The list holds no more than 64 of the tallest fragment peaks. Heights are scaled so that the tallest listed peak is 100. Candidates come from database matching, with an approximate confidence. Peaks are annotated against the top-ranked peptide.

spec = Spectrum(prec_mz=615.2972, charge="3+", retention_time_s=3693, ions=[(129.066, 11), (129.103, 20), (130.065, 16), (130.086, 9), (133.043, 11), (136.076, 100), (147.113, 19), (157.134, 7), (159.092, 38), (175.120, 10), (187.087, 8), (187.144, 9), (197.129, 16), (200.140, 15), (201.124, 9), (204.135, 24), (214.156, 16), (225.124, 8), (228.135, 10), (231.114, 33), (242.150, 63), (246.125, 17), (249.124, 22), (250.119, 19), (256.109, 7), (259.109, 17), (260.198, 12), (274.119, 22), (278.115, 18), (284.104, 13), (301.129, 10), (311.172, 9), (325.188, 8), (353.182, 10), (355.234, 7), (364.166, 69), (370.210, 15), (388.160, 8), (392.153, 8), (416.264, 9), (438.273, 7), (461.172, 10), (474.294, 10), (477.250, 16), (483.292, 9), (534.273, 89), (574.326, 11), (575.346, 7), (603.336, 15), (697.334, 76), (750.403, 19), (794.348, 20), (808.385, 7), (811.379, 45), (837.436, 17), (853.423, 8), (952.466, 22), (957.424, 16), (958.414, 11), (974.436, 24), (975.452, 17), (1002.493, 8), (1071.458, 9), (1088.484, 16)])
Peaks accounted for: y1 147.11, y2 204.14, y3 364.17, y4 477.25, y5 534.27, y6 697.33, y7 811.38, y8 974.44, y9 1088.48, b2 129.07, b3 242.15, b4 370.21, b5 483.29, y1-18 129.10, y1-17 130.09, y7-17 794.35, y8-17 957.42, y9-17 1071.46, b4-17 353.18, b8-17 853.42, a3 214.16, int(LS) 201.12, int(SW-28) 246.13, int(NY-28) 250.12, int(SW-18) 256.11, int(SW) 274.12, int(NY) 278.12, int(WN) 301.13, int(IQL) 355.23, int(SWN) 388.16, imm(C(cam)) 133.04, imm(Y) 136.08, imm(W) 159.09
Candidate: GAIQLSWNYNYGLC[+57.0215]GK
Assignment confidence: 99%
PTMs: carbamidomethylation on C14
Formula: C83H122N22O24S
Theoretical neutral mass: 1842.8723 Da
Bond coverage: 13 of 15
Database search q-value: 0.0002
Neutral mass: 1842.870 Da
Order not fixed by the main ion series: G1-A2, S6-W7

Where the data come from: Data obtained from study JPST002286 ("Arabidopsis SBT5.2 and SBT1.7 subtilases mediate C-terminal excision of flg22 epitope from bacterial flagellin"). Sample conditions: organism: Arabidopsis thaliana; strain: Columbia; material: submerged culture medium; genotype: wild type; medium: B5 liquid medium with 1% sucrose; extract: Lys-C/trypsin digest. Protein cleavage by trypsin. Spectra were recorded on Q Exactive using HCD fragmentation.